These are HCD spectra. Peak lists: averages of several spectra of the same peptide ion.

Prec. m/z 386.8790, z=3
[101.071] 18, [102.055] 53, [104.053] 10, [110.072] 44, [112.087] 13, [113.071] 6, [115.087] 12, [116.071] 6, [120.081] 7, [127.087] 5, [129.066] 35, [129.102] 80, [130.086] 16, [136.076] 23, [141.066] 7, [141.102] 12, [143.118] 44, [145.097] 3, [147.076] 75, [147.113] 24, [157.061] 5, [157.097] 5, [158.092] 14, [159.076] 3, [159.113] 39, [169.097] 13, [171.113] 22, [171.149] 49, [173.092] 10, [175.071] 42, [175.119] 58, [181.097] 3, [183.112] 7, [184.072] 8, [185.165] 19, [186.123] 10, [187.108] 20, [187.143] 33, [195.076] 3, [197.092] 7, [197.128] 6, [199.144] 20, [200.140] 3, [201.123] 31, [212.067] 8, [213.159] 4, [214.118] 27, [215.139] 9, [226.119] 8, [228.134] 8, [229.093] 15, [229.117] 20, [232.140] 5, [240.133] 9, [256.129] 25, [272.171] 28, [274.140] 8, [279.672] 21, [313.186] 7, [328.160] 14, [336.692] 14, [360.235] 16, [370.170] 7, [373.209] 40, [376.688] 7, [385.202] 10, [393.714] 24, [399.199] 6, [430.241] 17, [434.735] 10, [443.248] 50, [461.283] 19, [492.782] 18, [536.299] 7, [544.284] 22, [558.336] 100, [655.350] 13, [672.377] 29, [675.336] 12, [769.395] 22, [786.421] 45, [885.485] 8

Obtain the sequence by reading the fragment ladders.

The precursor ion (m/z 386.8790, charge 3+) has a neutral mass of 1157.615 Da.

y ions read from the C-terminal end; the starting point is water plus a proton (19.018):
y1 147.113: +128.095 = K
y3 360.235: +213.122 = a gap that may be G + R, or N + V (this step gives no order)
y4 461.283: +101.048 = T
y5 558.336: +97.053 = P
y6 672.377: +114.041 = N
y7 786.421: +114.044 = N
y8 885.485: +99.064 = V
What remains between the final y ion and the whole peptide (MH+)? 273.14 = a stretch of undetermined residues

Reading the b ions from the N-terminus, with a proton (1.007) as the start:
b2 175.071: +174.064 = a gap that may be A + C, or S + S (this step gives no order)
b3 274.140: +99.069 = V
b4 373.209: +99.069 = V

Result: <174.064>VVNNPT<213.122>K, incomplete where a mass is shown.

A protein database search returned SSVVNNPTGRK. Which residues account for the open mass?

SS accounts for the 174.064 gap (calc. 174.064).
GR accounts for the 213.122 gap (calc. 213.123).
Whole peptide: calculated 1157.615 Da, measured 1157.615.

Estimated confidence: 0.99
Marked peaks: 112.09 (immonium R-NH3), 129.10 (y1-H2O), 130.09 (y1-NH3), 147.08 (a2), 147.11 (y1), 157.06 (b2-H2O), 175.07 (b2), 256.13 (b3-H2O), 274.14 (b3), 279.67 (y5^2), 313.19 (int VVN), 328.16 (int VNN), 336.69 (y6^2), 360.24 (y3), 370.17 (int NPTG), 373.21 (b4), 385.20 (y7-NH3^2), 393.71 (y7^2), 434.74 (y8-NH3^2), 443.25 (y8^2), 461.28 (y4), 492.78 (y9^2), 536.30 (y10^2), 558.34 (y5), 655.35 (y6-NH3), 672.38 (y6), 769.40 (y7-NH3), 786.42 (y7), 885.49 (y8)